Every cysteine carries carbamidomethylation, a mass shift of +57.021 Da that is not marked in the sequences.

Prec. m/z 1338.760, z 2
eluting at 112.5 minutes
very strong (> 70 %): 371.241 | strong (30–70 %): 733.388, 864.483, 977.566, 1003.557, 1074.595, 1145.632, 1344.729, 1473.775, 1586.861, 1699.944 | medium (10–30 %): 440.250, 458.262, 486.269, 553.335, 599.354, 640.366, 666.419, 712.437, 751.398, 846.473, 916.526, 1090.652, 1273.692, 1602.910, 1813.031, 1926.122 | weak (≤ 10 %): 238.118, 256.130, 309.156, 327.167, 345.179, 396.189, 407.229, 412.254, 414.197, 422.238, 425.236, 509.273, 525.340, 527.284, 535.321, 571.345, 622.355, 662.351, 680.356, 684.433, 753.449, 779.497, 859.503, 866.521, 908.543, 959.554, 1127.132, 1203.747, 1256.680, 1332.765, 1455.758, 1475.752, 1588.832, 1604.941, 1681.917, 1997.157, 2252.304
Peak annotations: y3 371.241, y4 486.269, y5 599.354, y6 712.437, y7 859.503, y8 916.526, y9 1003.557, y10 1074.595, y11 1145.632, y12 1273.692, y13 1344.729, y14 1473.775, y15 1586.861, y16 1699.944, y17 1813.031, y18 1926.122, y19 1997.157, b4 425.236, b7 680.356, b8 751.398, b9 864.483, b10 977.566, b11 1090.652, b12 1203.747, b13 1332.765, b16 1602.910, y12-NH3 1256.680, y14-H2O 1455.758, y16-H2O 1681.917, b4-H2O 407.229, b7-H2O 662.351, b8-H2O 733.388, b9-H2O 846.473, b10-H2O 959.554, internal PGT-H2O 238.118, internal PGT 256.130, internal PGTA 327.167, internal PGTAL 440.250, internal PGTALI 553.335
Best candidate: (pyro)-QLLSPGTALILLEAQAASGFLLDPVR
Assignment confidence: 99%
PTMs: cyclisation to pyroglutamate on the N-terminus
Formula: C123H202N30O36
Bonds covered: 18 of 25
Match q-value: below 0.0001
From protein: Plectin (PLEC, Q15149)
Species: Homo sapiens
Neutral mass: 2675.505 Da
Residues whose order the peaks leave open: Q1-S4, P5-T7, P24-R26

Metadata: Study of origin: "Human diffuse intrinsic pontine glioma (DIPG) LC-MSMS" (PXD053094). The sample was sourced from Homo sapiens. Conditions of this sample: material: anti-Flag immunoprecipitate from whole-cell lysate; extract: Flag affinity pull-down, SDS-PAGE gel bands. The digestion used trypsin. For these measurements the instrument was Q Exactive HF and fragmentation was done by HCD.